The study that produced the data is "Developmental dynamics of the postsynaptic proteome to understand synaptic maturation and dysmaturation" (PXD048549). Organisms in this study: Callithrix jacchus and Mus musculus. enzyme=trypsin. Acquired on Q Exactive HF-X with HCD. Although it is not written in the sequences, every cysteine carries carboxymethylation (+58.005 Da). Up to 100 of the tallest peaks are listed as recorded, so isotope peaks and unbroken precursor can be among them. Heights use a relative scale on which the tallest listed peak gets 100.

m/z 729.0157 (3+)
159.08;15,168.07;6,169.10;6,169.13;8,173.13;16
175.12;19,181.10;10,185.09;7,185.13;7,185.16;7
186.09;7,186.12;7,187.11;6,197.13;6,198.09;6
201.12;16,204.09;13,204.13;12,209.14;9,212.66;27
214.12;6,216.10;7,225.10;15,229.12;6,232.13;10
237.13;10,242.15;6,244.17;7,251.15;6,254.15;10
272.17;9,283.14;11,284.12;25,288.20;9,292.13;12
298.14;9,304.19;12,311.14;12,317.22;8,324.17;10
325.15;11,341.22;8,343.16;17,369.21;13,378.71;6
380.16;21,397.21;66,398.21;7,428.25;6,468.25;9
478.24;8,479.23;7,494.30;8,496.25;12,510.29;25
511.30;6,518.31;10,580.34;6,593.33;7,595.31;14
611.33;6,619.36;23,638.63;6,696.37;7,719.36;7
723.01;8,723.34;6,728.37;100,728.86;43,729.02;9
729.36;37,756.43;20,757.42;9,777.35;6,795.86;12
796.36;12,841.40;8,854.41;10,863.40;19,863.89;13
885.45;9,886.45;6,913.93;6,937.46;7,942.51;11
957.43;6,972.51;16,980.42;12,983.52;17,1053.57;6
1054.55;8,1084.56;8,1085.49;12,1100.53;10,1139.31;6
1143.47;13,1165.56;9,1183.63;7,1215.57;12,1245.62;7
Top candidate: ASISHVTCIDQSEHTMVLR - high, 99%
Modified residues: only the fixed ones; Chemical formula: C90H149N27O32S2; Theoretical neutral mass: 2184.0303 Da; Intensity explained: 25%; Bond coverage: 15 of 18; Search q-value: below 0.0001; From protein: C2CD2 like (C2CD2L, F7CCV7); Protein positions: 135-153; Species: Callithrix jacchus; Neutral mass: 2184.025 Da; Order taken from the database: A1-S2, C8-I9, M16-V17
What each peak is: 175.12 = y1; 288.20 = y2; 518.31 = y4; 619.36 = y5; 756.43 = y6; 378.71 = y6++; 885.45 = y7; 972.51 = y8; 1100.53 = y9; 1215.57 = y10; 795.86 = y13++; 913.93 = y15++; 957.43 = y16++; 159.08 = b2; 496.25 = b5; 595.31 = b6; 696.37 = b7; 1085.49 = b10; 251.15 = y4-NH3++; 254.15 = b3-H2O; 478.24 = b5-H2O; 244.17 = a3; 468.25 = a5; 723.01 = prec-H2O+++; 729.02 = prec+++; 324.17 = int(SHV); 723.34 = prec-H2O+++ isotope; 796.36 = y13++ isotope